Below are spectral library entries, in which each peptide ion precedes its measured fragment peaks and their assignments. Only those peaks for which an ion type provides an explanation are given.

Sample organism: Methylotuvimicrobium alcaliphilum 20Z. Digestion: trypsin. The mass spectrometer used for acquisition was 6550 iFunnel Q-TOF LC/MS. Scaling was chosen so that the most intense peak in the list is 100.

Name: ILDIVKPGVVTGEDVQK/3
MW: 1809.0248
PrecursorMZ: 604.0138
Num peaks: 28
70.064 4 immonium P
72.080 19 immonium V
84.045 4 immonium E-H2O
86.096 100 immonium L/I
101.069 8 immonium Q
129.101 13 y1-H2O
199.179 65 a2
201.122 5 internal VT
227.175 35 b2
229.119 9 internal LD
258.140 5 y2-NH3
342.201 17 b3
382.241 4 internal VKPG
441.272 4 internal LDIV
456.278 4 internal DIVK
598.017 4 prec-H2O+++
598.343 7 prec-NH3+++
628.842 4 y12++
629.340 4 y12++ 13C
675.333 7 y6
678.378 4 y13++
734.913 13 y14++
776.376 14 y7
792.437 46 y15++
792.937 62 y15++ 13C
848.977 14 y16++
1034.657 4 b10
1128.584 11 y11
Reliability: 0.99

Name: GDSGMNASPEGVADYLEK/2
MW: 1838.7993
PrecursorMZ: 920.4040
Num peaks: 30
70.066 10 immonium P
147.113 17 y1
276.154 10 y2
299.098 9 b4-H2O
317.106 10 b4
389.236 18 y3
448.146 32 b5
544.191 6 b6-H2O
545.168 17 b6-NH3
552.302 10 y4
562.190 8 b6
615.216 10 b7-H2O
616.204 23 b7-NH3
633.228 44 b7
702.248 10 b8-H2O
703.243 24 b8-NH3
720.261 30 b8
738.372 28 y6
762.355 10 y14++
790.869 13 y15++
837.444 8 y7
894.455 22 y8
911.402 17 prec-H2O++
911.909 34 prec-NH3++
1102.442 11 b12
1120.553 100 y10
1207.583 40 y11
1278.623 12 y12
1392.669 10 y13
1393.664 15 y13 13C
Reliability: 0.99

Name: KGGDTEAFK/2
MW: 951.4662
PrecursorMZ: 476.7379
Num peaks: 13
84.080 100 immonium K-NH3
101.107 10 a1
102.054 6 immonium E
120.080 24 immonium F
129.102 75 y1-H2O
169.094 7 b2-NH3
186.121 4 b2
294.181 16 y2
365.217 14 y3
468.224 67 prec-NH3++
595.300 6 y5
659.293 6 b7
824.378 39 y8
Reliability: 0.99